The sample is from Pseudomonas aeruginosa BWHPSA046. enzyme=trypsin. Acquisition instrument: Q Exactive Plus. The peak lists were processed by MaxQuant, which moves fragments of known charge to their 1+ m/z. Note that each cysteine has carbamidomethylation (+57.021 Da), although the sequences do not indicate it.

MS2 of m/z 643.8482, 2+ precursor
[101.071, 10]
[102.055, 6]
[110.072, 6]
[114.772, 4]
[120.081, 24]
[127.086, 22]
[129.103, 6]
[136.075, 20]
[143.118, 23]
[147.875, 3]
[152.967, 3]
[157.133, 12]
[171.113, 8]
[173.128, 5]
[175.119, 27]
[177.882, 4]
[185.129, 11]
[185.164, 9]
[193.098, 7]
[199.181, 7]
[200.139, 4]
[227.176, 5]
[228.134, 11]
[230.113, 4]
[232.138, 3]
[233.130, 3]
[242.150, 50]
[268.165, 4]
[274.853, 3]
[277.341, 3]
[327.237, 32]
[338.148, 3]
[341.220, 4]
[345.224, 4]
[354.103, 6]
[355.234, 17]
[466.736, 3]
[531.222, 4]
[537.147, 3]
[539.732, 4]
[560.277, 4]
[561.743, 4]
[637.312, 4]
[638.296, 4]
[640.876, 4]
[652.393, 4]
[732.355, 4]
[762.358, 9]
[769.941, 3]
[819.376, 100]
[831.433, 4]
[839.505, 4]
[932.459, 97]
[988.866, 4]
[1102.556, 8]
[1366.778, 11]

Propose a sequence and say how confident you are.
1) LAGILGGCAEVAR	very high

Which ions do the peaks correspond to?
immonium E 102.055; int. GI-CO 143.118; a(2) 157.133; int. GI 171.113; y(1) 175.119; b(2) 185.129; int. IL-CO 199.181; int. IL 227.176; int. LGG 228.134; b(3) 242.150; a(4) 327.237; int. GILG 341.220; y(3) 345.224; b(4) 355.234; y(9) 2+ 466.736; y(7) 762.358; y(8) 819.376; y(9) 932.459; y(11) 1102.556

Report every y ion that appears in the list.
y1, y3, y7, y8, y9 and y11.

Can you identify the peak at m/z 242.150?
m/z 242.150 is b(3): the first 3 residues (LAG), charge 1+.